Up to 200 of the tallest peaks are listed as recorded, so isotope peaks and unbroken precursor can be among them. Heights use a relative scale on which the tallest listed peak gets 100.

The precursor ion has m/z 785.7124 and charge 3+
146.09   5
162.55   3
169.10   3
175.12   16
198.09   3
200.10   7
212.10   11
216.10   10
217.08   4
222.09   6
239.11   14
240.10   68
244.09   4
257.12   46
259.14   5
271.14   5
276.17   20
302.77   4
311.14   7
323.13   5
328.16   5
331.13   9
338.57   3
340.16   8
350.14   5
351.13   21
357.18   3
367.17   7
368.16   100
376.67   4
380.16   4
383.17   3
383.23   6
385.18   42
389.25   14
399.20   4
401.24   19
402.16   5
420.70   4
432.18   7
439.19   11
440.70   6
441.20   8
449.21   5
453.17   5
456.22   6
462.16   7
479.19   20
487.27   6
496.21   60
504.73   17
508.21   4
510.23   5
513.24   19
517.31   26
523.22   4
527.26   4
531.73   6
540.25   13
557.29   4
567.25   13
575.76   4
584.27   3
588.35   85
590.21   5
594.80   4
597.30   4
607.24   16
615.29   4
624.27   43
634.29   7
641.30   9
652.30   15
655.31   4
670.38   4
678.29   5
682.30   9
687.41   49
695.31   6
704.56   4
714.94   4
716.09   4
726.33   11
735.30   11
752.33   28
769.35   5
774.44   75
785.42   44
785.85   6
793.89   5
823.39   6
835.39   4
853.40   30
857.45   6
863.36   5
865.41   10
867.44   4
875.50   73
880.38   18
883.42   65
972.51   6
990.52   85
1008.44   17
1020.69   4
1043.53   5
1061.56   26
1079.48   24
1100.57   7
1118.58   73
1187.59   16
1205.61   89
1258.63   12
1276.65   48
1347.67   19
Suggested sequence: [Gln->pyro-Glu]-QQQQQQQQAASGADTSVAQITR 99%
Error: -2.4 ppm; Backbone bonds with an ion: 20 of 21; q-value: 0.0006; Taxon: Chlamydomonas reinhardtii
Marked peaks: y1 at 175.12 | int(ASG-H2O) at 198.09 | int(QA) at 200.10 | a2 at 212.10 | int(ASG) at 216.10 | int(DT) at 217.08 | b2-H2O at 222.09 | b2 at 240.10 | int(GAD) at 244.09 | int(QQ) at 257.12 | y2-NH3 at 259.14 | int(QAA) at 271.14 | y2 at 276.17 | int(QQA) at 328.16 | int(SGAD) at 331.13 | a3 at 340.16 | b3-H2O at 350.14 | b3-NH3 at 351.13 | b3 at 368.16 | int(QQQ) at 385.18 | y3 at 389.25 | int(QQAA) at 399.20 | int(QQQA) at 456.22 | b4-NH3 at 479.19 | b4 at 496.21 | int(QQQQ) at 513.24 | y4 at 517.31 | y5 at 588.35 | y12-NH3++ at 594.80 | b5-NH3 at 607.24 | b5 at 624.27 | y6 at 687.41 | b6-NH3 at 735.30 | b6 at 752.33 | y7 at 774.44 | y16-NH3++ at 793.89 | b7-NH3 at 863.36 | y8 at 875.50 | b7 at 880.38 | y9-H2O at 972.51 | y9 at 990.52 | b8 at 1008.44 | y10 at 1061.56 | b9 at 1079.48 | y11-H2O at 1100.57 | y11 at 1118.58 | y12-H2O at 1187.59 | y12 at 1205.61 | y13-H2O at 1258.63 | y13 at 1276.65 | y14 at 1347.67

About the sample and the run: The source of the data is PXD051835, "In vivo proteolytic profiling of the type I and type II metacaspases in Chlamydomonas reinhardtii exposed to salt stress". Sample: Chlamydomonas reinhardtii. enzyme=trypsin. MS instrument: Q Exactive HF.